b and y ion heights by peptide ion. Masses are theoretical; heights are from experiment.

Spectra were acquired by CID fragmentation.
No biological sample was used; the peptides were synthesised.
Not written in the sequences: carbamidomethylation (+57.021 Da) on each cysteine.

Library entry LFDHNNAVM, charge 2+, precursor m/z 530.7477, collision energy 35
150.058  3 (y1) | 249.127  13 (y2) | 257.126  1 (b4²⁺) | 261.160  2 (b2) |
314.148  1 (b5²⁺) | 320.164  1 (y3) | 343.158  1 (y6²⁺) | 371.169  1 (b6²⁺) |
376.187  1 (b3) | 406.688  24 (b7²⁺) | 434.207  16 (y4) | 456.222  100 (b8²⁺) |
474.206  2 (y8²⁺) | 513.246  13 (b4) | 548.250  1 (y5) | 627.289  1 (b5) |
685.309  1 (y6) | 741.331  3 (b6) | 800.336  4 (y7) | 812.369  42 (b7) |
911.437  86 (b8) | 947.404  1 (y8)

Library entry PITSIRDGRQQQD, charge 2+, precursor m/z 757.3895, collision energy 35
262.103  1 (y2) | 312.192  3 (b3) | 334.708  1 (b6²⁺) | 390.162  1 (y3) |
392.222  1 (b7²⁺) | 399.224  4 (b4) | 423.689  1 (y7²⁺) | 498.783  6 (b9²⁺) |
501.739  6 (y8²⁺) | 512.308  3 (b5) | 518.221  2 (y4) | 558.281  2 (y9²⁺) |
562.812  11 (b10²⁺) | 601.797  8 (y10²⁺) | 626.841  28 (b11²⁺) | 652.321  19 (y11²⁺) |
668.409  24 (b6) | 674.322  6 (y5) | 690.871  100 (b12²⁺) | 731.343  99 (y6) |
783.436  82 (b7) | 840.457  5 (b8) | 846.370  24 (y7) | 996.559  7 (b9) |
1002.471  2 (y8) | 1115.555  1 (y9) | 1124.617  1 (b10) | 1202.587  1 (y10) |
1252.676  1 (b11)

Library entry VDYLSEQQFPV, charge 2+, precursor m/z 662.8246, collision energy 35
215.103  33 (b2) | 215.139  33 (y2) | 362.207  19 (y3) | 378.166  14 (b3) |
490.266  7 (y4) | 491.250  26 (b4) | 578.282  12 (b5) | 618.325  64 (y5) |
707.325  44 (b6) | 747.367  19 (y6) | 834.399  48 (y7) | 835.383  24 (b7) |
947.483  11 (y8) | 963.442  28 (b8) | 1110.510  100 (b9) | 1110.547  100 (y9) |
1207.563  1 (b10) | 1225.573  1 (y10)